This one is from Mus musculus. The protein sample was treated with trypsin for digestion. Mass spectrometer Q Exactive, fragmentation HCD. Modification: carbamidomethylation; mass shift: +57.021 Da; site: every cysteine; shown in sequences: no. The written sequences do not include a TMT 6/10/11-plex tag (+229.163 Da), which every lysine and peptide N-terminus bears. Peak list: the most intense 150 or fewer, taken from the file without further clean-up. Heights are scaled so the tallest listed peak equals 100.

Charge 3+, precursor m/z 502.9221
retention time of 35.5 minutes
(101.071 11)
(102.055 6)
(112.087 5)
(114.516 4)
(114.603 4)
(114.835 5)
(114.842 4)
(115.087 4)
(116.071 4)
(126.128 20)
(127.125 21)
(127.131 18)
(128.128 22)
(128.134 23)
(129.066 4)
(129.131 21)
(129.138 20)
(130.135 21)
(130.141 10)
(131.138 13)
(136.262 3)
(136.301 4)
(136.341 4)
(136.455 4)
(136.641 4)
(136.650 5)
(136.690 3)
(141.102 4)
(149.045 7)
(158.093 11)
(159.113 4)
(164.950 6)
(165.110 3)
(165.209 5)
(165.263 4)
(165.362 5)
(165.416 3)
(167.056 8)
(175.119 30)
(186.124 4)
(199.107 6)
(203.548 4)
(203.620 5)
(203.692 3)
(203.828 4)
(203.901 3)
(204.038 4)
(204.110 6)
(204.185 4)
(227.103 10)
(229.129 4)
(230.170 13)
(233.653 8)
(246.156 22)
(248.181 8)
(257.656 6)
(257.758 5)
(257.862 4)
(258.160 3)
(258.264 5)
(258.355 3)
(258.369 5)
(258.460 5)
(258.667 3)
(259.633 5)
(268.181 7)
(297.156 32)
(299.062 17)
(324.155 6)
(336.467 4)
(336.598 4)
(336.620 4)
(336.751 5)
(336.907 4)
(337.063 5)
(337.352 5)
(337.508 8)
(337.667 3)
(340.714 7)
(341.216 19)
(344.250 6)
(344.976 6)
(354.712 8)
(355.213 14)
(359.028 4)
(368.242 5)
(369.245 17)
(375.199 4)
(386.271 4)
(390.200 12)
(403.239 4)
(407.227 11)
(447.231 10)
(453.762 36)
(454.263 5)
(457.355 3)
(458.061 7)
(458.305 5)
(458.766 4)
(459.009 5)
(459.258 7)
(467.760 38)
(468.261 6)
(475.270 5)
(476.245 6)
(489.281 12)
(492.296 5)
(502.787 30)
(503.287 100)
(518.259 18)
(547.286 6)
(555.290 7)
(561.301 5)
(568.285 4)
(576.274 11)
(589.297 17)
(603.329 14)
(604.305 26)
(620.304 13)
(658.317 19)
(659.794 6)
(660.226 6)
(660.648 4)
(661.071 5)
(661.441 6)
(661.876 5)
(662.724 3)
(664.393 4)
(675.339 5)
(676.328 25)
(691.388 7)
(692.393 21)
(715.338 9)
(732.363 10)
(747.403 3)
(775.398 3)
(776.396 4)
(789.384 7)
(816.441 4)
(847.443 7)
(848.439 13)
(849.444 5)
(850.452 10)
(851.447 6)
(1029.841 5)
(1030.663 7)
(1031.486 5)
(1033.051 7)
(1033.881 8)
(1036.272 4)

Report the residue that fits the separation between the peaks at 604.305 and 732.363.
It works out to 128.058, which fits glutamine (Q) (residue mass 128.059).

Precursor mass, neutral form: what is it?
From (m/z − 1.00728) × 3 we get 1505.744 Da.

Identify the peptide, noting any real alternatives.
CQASVQGATEAR, 0.99

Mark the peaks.
101.071 is Imm-Q, 102.055 is Imm-E, 112.087 is Imm-R-NH3, 126.128 is tag reporter, 127.125 is tag reporter, 127.131 is tag reporter, 128.128 is tag reporter, 128.134 is tag reporter, 129.131 is tag reporter, 129.138 is tag reporter, 130.135 is tag reporter, 130.141 is tag reporter, 131.138 is tag reporter, 158.093 is y1-NH3, 175.119 is y1, 229.129 is y2-NH3, 230.170 is intact tag, 246.156 is y2, 375.199 is y3, 390.200 is b1, 476.245 is y4, 518.259 is b2, 547.286 is y5, 561.301 is a3, 589.297 is b3, 604.305 is y6, 658.317 is b4-H2O, 676.328 is b4, 715.338 is y7-NH3, 732.363 is y7, 747.403 is a5, 775.398 is b5

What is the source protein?
Protein O-linked-mannose beta-1,4-N-acetylglucosaminyltransferase 2 (Pomgnt2, Q8BW41), residues 490 to 501.

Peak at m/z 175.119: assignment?
You are looking at y1 at m/z 175.119, which corresponds to the last residue (R), charge 1+.